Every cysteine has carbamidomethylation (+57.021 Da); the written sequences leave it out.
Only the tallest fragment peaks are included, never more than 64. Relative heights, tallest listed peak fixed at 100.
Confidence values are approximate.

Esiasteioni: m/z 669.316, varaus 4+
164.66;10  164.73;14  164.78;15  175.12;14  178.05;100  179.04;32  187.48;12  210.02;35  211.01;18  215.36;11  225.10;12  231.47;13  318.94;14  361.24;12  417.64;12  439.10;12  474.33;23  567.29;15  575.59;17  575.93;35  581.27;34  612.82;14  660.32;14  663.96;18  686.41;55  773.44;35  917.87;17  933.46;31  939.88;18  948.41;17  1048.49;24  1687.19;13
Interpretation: HSASALVLHGHNQNCDCSPDITLK (prob. 0.90)
Modifications: only the fixed ones
Chemical formula: C110H176N36O38S2
Bonds covered: 10 of 23
Protein match: Short transient receptor potential channel 4-associated protein (Trpc4ap, Q9JLV2)
Protein positions: 432-455
Taxon: Mus musculus
Measured neutral mass: 2673.235 Da
Stretches of unproven order: H1-S2, A3-L6, V7-L8, H9-N12, Q13-C15, P19-D20, T22-K24
Annotation: b2 = 225.10, y3 = 361.24, y4 = 474.33, b6 = 567.29, b16^3 = 581.27, b12^2 = 612.82, y6 = 686.41, y7 = 773.44, y8 = 933.46, y16^2 = 948.41, y9 = 1048.49

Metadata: The sample under study is from Mus musculus. Experimental condition: strain: GC-1 spermatogonial cell line; material: cell lysate; genotype: Flag-SENP8 overexpression; extract: anti-Flag immunoprecipitation, in-gel digest. The digest was prepared with trypsin. Note that the instrument was Orbitrap Fusion Lumos. Charge deconvolution was applied to those fragments whose charge was readable.